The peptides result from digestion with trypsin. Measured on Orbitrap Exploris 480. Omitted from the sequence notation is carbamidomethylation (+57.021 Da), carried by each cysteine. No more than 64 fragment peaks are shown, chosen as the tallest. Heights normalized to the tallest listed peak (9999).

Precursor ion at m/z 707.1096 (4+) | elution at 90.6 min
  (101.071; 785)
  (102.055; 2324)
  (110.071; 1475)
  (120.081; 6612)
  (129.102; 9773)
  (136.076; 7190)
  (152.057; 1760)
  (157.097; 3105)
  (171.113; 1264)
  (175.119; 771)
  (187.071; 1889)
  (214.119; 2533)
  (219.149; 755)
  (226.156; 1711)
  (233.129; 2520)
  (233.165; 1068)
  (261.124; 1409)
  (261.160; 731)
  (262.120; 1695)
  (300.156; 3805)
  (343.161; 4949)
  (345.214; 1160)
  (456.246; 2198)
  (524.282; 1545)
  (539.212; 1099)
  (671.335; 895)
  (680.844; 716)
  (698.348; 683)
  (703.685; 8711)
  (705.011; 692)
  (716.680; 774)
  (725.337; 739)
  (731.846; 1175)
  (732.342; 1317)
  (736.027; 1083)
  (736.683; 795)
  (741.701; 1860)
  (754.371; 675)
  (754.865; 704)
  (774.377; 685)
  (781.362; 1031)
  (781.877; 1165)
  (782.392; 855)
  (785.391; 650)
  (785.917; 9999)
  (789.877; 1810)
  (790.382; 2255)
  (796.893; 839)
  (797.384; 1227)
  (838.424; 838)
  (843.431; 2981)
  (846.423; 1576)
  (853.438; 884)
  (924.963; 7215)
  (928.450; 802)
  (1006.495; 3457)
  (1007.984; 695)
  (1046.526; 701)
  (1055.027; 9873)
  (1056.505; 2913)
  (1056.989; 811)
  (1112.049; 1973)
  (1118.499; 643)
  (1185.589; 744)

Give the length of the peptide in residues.
22 residues.

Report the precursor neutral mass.
In daltons, 2824.409, from (m/z − 1.00728) × 4.

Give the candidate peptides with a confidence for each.
(+43.01)-LGELFNPYYDPLQWKSSHFERR [0.90]

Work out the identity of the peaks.
101.07: imm Q, 102.06: imm E, 110.07: imm H, 120.08: imm F, 129.10: a1+, 136.08: imm Y, 157.10: b1+, 175.12: y1+, 187.07: internal-GE, 214.12: b2+, 233.13: internal-PY-CO, 233.17: internal-LF-CO, 261.12: internal-PY, 261.16: internal-LF, 262.12: internal-FN, 300.16: internal-GEL, 343.16: b3+, 456.25: b4+, 524.28: y12+++, 539.21: internal-PYYD, 671.34: y15+++, 680.84: y10++, 703.69: y16+++, 741.70: y17+++, 785.92: y12++, 797.38: b7-NH3+, 843.43: y13++, 924.96: y14++, 1006.50: y15++, 1055.03: y16++, 1112.05: y17++, 1185.59: y18++

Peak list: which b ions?
b1, b2, b3 and b4.

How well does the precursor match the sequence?
We calculate m/z 707.1003, so the error is +13.1 ppm.